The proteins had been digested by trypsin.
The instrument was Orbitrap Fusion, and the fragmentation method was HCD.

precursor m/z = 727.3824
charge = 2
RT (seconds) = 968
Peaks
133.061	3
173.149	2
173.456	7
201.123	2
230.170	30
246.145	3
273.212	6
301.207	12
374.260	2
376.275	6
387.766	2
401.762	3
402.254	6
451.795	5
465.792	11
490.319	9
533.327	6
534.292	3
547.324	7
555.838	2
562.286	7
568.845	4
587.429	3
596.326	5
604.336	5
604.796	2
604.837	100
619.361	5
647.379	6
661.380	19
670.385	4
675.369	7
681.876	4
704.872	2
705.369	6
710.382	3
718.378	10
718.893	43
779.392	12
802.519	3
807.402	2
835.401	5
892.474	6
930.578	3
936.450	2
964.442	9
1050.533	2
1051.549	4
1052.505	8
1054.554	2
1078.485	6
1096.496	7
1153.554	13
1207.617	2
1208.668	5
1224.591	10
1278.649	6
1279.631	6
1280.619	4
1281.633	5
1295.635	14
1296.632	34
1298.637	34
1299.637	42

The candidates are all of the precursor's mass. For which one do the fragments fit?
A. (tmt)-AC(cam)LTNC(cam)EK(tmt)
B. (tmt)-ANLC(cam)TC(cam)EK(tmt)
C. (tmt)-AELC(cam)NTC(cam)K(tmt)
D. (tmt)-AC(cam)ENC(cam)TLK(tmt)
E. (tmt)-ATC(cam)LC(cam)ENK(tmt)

(tmt)-ATC(cam)LC(cam)ENK(tmt), labeled E.

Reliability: confident, 99%
Peak assignments: 230.170 tag ion; 273.212 a(1); 301.207 b(1); 374.260 a(2); 376.275 y(1); 402.254 b(2); 490.319 y(2); 534.292 a(3); 562.286 b(3); 619.361 y(3); 647.379 a(4); 675.369 b(4); 718.378 parent-H2O²⁺; 779.392 y(4); 807.402 a(5); 835.401 b(5); 892.474 y(5); 936.450 a(6); 964.442 b(6); 1052.505 y(6); 1078.485 b(7); 1153.554 y(7)